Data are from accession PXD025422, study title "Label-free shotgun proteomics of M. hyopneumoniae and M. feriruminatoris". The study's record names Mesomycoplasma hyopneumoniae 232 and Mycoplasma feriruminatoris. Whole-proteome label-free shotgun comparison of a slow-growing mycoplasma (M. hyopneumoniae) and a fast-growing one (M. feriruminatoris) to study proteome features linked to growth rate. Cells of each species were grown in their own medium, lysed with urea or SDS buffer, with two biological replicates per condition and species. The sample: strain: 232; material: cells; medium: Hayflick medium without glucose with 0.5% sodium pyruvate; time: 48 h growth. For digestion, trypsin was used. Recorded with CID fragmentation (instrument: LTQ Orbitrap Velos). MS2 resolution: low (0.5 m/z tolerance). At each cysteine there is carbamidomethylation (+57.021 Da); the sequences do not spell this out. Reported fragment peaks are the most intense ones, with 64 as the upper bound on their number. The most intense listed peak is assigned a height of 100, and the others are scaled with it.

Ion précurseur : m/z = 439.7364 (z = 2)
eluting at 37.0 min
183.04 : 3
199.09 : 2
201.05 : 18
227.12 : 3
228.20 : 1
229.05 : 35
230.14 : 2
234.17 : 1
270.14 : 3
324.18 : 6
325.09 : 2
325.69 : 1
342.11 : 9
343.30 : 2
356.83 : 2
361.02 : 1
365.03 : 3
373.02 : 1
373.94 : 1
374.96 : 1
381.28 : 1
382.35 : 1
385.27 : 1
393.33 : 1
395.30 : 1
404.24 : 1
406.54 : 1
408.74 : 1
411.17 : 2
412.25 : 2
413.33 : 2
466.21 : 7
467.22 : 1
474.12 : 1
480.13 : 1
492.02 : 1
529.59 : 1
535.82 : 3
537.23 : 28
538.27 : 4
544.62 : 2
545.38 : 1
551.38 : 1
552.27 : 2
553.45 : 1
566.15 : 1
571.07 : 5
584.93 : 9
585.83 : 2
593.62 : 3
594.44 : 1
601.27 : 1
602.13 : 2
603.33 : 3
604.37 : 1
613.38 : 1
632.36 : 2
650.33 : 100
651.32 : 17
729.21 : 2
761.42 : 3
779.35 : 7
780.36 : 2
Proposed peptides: {"VEIATMSK": "99%"}
Mods: none; Formula: C37H67N9O13S; Calculated mass: 877.4579 Da; Precursor error: +0.4 ppm; Matched intensity: 74%; From protein: Peptide chain release factor 1 (prfA, Q601F9); Organism: Mesomycoplasma hyopneumoniae; Order not shown by the fragments: M6-K8
Ion assignments:
365.03	y3 +MSK
466.21	y4 +T
537.23	y5 +A
650.33	y6 +I
779.35	y7 +E
229.05	b2 +VE
342.11	b3 +I
413.33	b4 +A
632.36	y6-H2O
761.42	y7-H2O
324.18	b3-H2O
201.05	a2
467.22	y4 M+1
538.27	y5 M+1
651.32	y6 M+1
780.36	y7 M+1